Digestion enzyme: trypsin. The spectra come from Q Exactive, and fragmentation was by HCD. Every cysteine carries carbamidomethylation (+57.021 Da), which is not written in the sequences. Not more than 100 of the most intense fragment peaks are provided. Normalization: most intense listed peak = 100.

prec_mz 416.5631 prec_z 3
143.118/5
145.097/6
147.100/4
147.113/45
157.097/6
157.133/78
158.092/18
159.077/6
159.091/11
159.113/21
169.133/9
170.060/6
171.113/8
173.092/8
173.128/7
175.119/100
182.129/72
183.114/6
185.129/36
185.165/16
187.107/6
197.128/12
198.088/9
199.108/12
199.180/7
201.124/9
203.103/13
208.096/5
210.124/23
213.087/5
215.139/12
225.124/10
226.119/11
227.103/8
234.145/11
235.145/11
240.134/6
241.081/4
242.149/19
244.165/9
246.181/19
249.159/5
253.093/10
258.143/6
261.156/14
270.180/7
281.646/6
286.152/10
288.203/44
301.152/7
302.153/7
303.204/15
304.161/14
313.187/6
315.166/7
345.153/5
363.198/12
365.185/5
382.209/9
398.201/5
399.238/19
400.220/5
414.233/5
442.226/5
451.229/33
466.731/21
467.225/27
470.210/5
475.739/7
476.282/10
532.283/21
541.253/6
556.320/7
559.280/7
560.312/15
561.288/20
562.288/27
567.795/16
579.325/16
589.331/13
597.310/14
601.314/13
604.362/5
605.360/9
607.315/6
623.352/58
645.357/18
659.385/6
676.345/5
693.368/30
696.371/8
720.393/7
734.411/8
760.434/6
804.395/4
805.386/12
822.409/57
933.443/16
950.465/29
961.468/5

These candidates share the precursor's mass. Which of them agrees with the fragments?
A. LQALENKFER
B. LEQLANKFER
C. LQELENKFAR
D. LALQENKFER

Answer: D
Count the b and y ions that match: 10 for A, 7 for B, 3 for C and 12 for D.

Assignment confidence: 0.99
Annotated peaks:
- 175.12: y(1)
- 157.13: a(2)
- 822.41: y(6)
- 185.13: b(2)
- 451.23: y(3)
- 693.37: y(5)
- 950.47: y(7)
- 467.23: y(7)-NH3 2+
- 466.73: y(7)-H2O 2+
- 532.28: y(8) 2+
- 242.15: internal-LQ
- 158.09: y(1)-NH3
- 579.33: y(4)
- 933.44: y(7)-NH3
- 567.80: y(9) 2+
- 304.16: y(2)
- 805.39: y(6)-NH3
- 226.12: y(3) 2+
- 286.15: y(2)-H2O
- 559.28: y(9)-NH3 2+
- 475.74: y(7) 2+
- 313.19: internal-ALQ
- 676.35: y(5)-NH3
- 804.40: y(6)-H2O